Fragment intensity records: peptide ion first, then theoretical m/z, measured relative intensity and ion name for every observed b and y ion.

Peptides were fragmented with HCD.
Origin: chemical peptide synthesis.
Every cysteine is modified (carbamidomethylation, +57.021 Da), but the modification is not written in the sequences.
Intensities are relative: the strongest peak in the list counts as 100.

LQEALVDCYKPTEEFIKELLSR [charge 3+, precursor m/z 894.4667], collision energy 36
m=1461.7948 i=100 (y_12)
m=242.1499 i=50 (b_2)
m=745.4567 i=22 (y_6)
m=371.1925 i=19 (b_3)
m=617.3617 i=18 (y_5)
m=488.3191 i=16 (y_4)
m=442.2296 i=14 (b_4)
m=731.4010 i=13 (y_12++)
m=1005.6091 i=12 (y_8)
m=795.4485 i=11 (y_13++)
m=1134.6517 i=11 (y_9)
m=858.5407 i=10 (y_7)
m=1589.8898 i=10 (y_13)
m=175.1190 i=7 (y_1)
m=262.1510 i=7 (y_2)
m=956.9955 i=7 (y_15++)
m=1014.5090 i=7 (y_16++)
m=1364.7421 i=7 (y_11)
m=375.2350 i=6 (y_3)
m=1064.0432 i=6 (y_17++)
m=1263.6943 i=6 (y_10)
m=555.3137 i=4 (b_5)
m=1156.1038 i=4 (y_19++)
m=1220.6250 i=4 (y_20++)
m=682.8746 i=3 (y_11++)
m=1120.5852 i=3 (y_18++)
m=1752.9530 i=3 (y_14)
m=373.2320 i=2 (y_6++)
m=632.3508 i=2 (y_10++)
m=876.9802 i=2 (y_14++)
m=429.7740 i=1 (y_7++)
m=503.3082 i=1 (y_8++)
m=769.4091 i=1 (b_7)
m=1284.6543 i=1 (y_21++)
m=1912.9838 i=1 (y_15)

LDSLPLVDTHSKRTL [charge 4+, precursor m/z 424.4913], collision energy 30
m=528.7935 i=100 (y_9++)
m=479.2592 i=60 (y_8++)
m=421.7458 i=47 (y_7++)
m=585.3355 i=32 (y_10++)
m=604.3777 i=31 (y_5)
m=316.1503 i=26 (b_3)
m=371.2219 i=26 (y_6++)
m=633.8619 i=25 (y_11++)
m=229.1183 i=16 (b_2)
m=429.2344 i=16 (b_4)
m=132.1019 i=15 (y_1)
m=422.9103 i=14 (y_11+++)
m=526.2871 i=14 (b_5)
m=741.4366 i=8 (y_6)
m=517.3456 i=7 (y_4)
m=389.2507 i=5 (y_3)
m=842.4843 i=5 (y_7)
m=957.5112 i=5 (y_8)
m=233.1496 i=3 (y_2)

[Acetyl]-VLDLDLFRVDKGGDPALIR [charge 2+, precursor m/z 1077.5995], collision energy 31
m=569.3770 i=100 (y_5)
m=1585.8220 i=23 (b_14)
m=893.0045 i=15 (y_16++)
m=778.9490 i=14 (y_14++)
m=926.5418 i=10 (y_9)
m=1228.6572 i=9 (b_10)
m=175.1190 i=7 (y_1)
m=370.1973 i=1 (b_3)
m=598.3083 i=1 (b_5)
m=798.4468 i=1 (y_8)
m=1014.5618 i=1 (b_8)

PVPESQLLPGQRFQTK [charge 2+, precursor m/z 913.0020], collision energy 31
m=814.9414 i=100 (y_14++)
m=961.5214 i=65 (y_8)
m=864.4686 i=14 (y_7)
m=1074.6055 i=14 (y_9)
m=197.1284 i=7 (b_2)
m=751.3985 i=7 (b_7)
m=1187.6896 i=7 (y_10)
m=1628.8755 i=6 (y_14)
m=701.8937 i=5 (y_12++)
m=1402.7802 i=5 (y_12)
m=423.2238 i=3 (b_4)
m=638.3144 i=3 (b_6)
m=248.1605 i=2 (y_2)
m=679.3886 i=2 (y_5)
m=1315.7480 i=2 (y_11)
m=147.1128 i=1 (y_1)
m=510.2558 i=1 (b_5)
m=523.2875 i=1 (y_4)
m=766.4150 i=1 (y_13++)
m=807.4471 i=1 (y_6)

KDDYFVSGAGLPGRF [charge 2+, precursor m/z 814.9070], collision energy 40
m=861.4577 i=100 (y_9)
m=960.5261 i=75 (y_10)
m=476.2616 i=72 (y_4)
m=244.1292 i=62 (b_2)
m=359.1561 i=50 (b_3)
m=774.4257 i=43 (y_8)
m=1107.5946 i=37 (y_11)
m=646.3671 i=22 (y_6)
m=717.4042 i=13 (y_7)
m=522.2195 i=12 (b_4)
m=1270.6578 i=12 (y_12)
m=322.1874 i=7 (y_2)
m=589.3456 i=7 (y_5)
m=669.2878 i=7 (b_5)
m=379.2088 i=6 (y_3)
m=166.0863 i=3 (y_1)
m=768.3563 i=3 (b_6)
m=1385.6848 i=1 (y_13)

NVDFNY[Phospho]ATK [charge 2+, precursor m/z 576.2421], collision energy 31
m=938.3655 i=100 (y_7)
m=823.3386 i=31 (y_6)
m=214.1186 i=23 (b_2)
m=676.2702 i=15 (y_5)
m=562.2272 i=9 (y_4)
m=319.1976 i=6 (y_3)
m=329.1456 i=6 (b_3)
m=248.1605 i=5 (y_2)
m=147.1128 i=4 (y_1)
m=1037.4340 i=3 (y_8)
m=412.1729 i=1 (y_6++)

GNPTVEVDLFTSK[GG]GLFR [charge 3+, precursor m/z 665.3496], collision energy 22
m=911.9885 i=100 (y_15++)
m=763.4041 i=53 (y_12++)
m=172.0717 i=27 (b_2)
m=812.9383 i=27 (y_13++)
m=863.4622 i=17 (y_14++)
m=492.2929 i=13 (y_4)
m=461.7589 i=10 (y_7++)
m=591.8351 i=10 (y_9++)
m=698.8828 i=10 (y_11++)
m=922.5105 i=10 (y_7)
m=411.2350 i=7 (y_6++)
m=649.3486 i=7 (y_10++)
m=821.4628 i=7 (y_6)
m=1069.5789 i=7 (y_8)
m=175.1190 i=3 (y_1)
m=322.1874 i=3 (y_2)
m=370.1721 i=3 (b_4)
m=535.2931 i=3 (y_8++)
m=734.4308 i=3 (y_5)

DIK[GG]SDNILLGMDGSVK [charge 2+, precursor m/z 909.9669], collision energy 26
m=1348.6777 i=100 (y_13)
m=795.9114 i=94 (y_14++)
m=693.3236 i=71 (y_7)
m=919.4918 i=56 (y_9)
m=471.2562 i=53 (b_3)
m=806.4077 i=44 (y_8)
m=1146.6188 i=22 (y_11)
m=1126.6102 i=21 (b_9)
m=1261.6456 i=19 (y_12)
m=787.3799 i=18 (b_14++)
m=852.4535 i=17 (y_15++)
m=1032.5758 i=14 (y_10)
m=390.2347 i=13 (y_4)
m=673.3151 i=13 (b_5)
m=1013.5262 i=13 (b_8)
m=505.2617 i=10 (y_5)
m=636.3021 i=8 (y_6)
m=558.2882 i=6 (b_4)
m=147.1128 i=5 (y_1)
m=229.1183 i=5 (b_2)
m=333.2133 i=4 (y_3)

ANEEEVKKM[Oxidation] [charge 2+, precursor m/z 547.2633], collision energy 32
m=186.0873 i=100 (b_2)
m=294.1482 i=70 (y_2)
m=166.0532 i=60 (y_1)
m=908.4393 i=59 (y_7)
m=779.3968 i=58 (y_6)
m=650.3542 i=57 (y_5)
m=422.2432 i=45 (y_3)
m=454.7233 i=44 (y_7++)
m=511.7448 i=40 (y_8++)
m=521.3116 i=30 (y_4)
m=315.1299 i=26 (b_3)

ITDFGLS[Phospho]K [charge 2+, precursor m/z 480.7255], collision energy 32
m=215.1390 i=100 (b_2)
m=847.3597 i=64 (y_7)
m=746.3121 i=56 (y_6)
m=631.2851 i=44 (y_5)
m=147.1128 i=39 (y_1)
m=484.2167 i=21 (y_4)
m=314.1112 i=20 (y_2)
m=330.1660 i=16 (b_3)
m=427.1952 i=5 (y_3)

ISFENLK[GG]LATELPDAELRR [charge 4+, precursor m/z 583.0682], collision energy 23
m=710.3832 i=100 (y_17+++)
m=739.3939 i=96 (y_18+++)
m=600.3226 i=89 (y_10++)
m=635.8411 i=74 (y_11++)
m=692.3832 i=69 (y_12++)
m=201.1234 i=27 (b_2)
m=549.7988 i=20 (y_9++)
m=704.3614 i=18 (b_6)
m=428.7354 i=15 (y_7++)
m=485.2774 i=13 (y_8++)
m=661.3604 i=11 (y_16+++)
m=542.6371 i=10 (y_13+++)
m=618.3462 i=10 (y_15+++)
m=946.4993 i=10 (b_7)
m=473.7533 i=9 (b_7++)
m=591.2773 i=9 (b_5)
m=813.4521 i=8 (y_13++)
m=322.6956 i=7 (y_5++)
m=580.3318 i=7 (y_14+++)
m=400.5508 i=6 (y_10+++)
m=530.2953 i=6 (b_8++)
m=565.8138 i=6 (b_9++)
m=477.2344 i=5 (b_4)
m=737.4010 i=4 (b_12++)
m=461.9245 i=3 (y_12+++)
m=616.3377 i=3 (b_10++)
m=927.0156 i=3 (y_15++)
m=1059.5834 i=3 (b_8)
m=424.2299 i=2 (y_11+++)
m=680.8590 i=2 (b_11++)
m=869.9941 i=2 (y_14++)
m=1130.6205 i=2 (b_9)
m=644.3839 i=1 (y_5)

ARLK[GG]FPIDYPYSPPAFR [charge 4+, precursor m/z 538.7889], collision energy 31
m=490.2773 i=100 (y_4)
m=294.1686 i=68 (y_5++)
m=587.3300 i=68 (y_5)
m=609.8351 i=32 (b_9++)
m=674.3621 i=27 (y_6)
m=658.3615 i=23 (b_10++)
m=730.4359 i=14 (b_5)
m=1218.6630 i=12 (b_9)
m=245.6423 i=9 (y_4++)
m=528.3035 i=9 (b_8++)
m=739.8932 i=9 (b_11++)
m=783.4092 i=9 (b_12++)
m=1055.5996 i=9 (b_8)
m=393.2245 i=8 (y_3)
m=583.3674 i=6 (b_4)
m=934.4781 i=6 (y_8)
m=365.7216 i=5 (b_5++)
m=175.1190 i=4 (y_1)
m=414.2480 i=4 (b_6++)
m=467.7427 i=4 (y_8++)
m=837.4254 i=4 (y_7)
m=940.5727 i=4 (b_7)
m=337.6847 i=3 (y_6++)
m=470.7900 i=3 (b_7++)
m=228.1455 i=2 (b_2)
m=292.1874 i=2 (b_4++)
m=322.1874 i=2 (y_2)
m=341.2296 i=2 (b_3)
m=827.4886 i=2 (b_6)
m=711.8563 i=1 (y_12++)

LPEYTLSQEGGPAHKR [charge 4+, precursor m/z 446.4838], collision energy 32
m=361.7065 i=100 (y_7++)
m=426.2278 i=61 (y_8++)
m=604.2977 i=52 (b_5)
m=304.6850 i=47 (y_5++)
m=175.1190 i=45 (y_1)
m=440.2728 i=42 (y_3)
m=533.7731 i=40 (y_10++)
m=722.4056 i=39 (y_7)
m=333.1957 i=33 (y_6++)
m=303.2139 i=27 (y_2)
m=608.3627 i=26 (y_5)
m=511.3099 i=22 (y_4)
m=851.4482 i=20 (y_8)
m=717.3818 i=17 (b_6)
m=503.2500 i=16 (b_4)
m=340.1867 i=14 (b_3)
m=665.3842 i=14 (y_6)
m=211.1441 i=10 (b_2)
m=220.6400 i=9 (y_3++)
m=490.2570 i=9 (y_9++)
m=590.3151 i=4 (y_11++)
m=356.1844 i=3 (y_10+++)
m=256.1586 i=2 (y_4++)
m=557.2812 i=2 (y_15+++)
m=804.4138 i=2 (b_7)

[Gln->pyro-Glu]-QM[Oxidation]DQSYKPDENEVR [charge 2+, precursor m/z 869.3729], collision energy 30
m=858.3952 i=100 (y_7)
m=986.4902 i=19 (y_8)
m=274.1874 i=14 (y_2)
m=502.1602 i=14 (b_4)
m=646.3155 i=14 (y_5)
m=682.8257 i=14 (y_11++)
m=589.1923 i=13 (b_5)
m=1149.5535 i=8 (y_9)
m=175.1190 i=7 (y_1)
m=259.0747 i=7 (b_2)
m=374.1017 i=7 (b_3)
m=517.2729 i=6 (y_4)
m=1236.5854 i=6 (y_10)
m=618.7964 i=5 (y_10++)
m=493.7487 i=4 (y_8++)
m=740.3392 i=3 (y_12++)
m=761.3424 i=3 (y_6)
m=403.2299 i=2 (y_3)
m=1092.4303 i=2 (b_9)
m=1464.5583 i=2 (b_12)
m=575.2804 i=1 (y_9++)
m=752.2556 i=1 (b_6)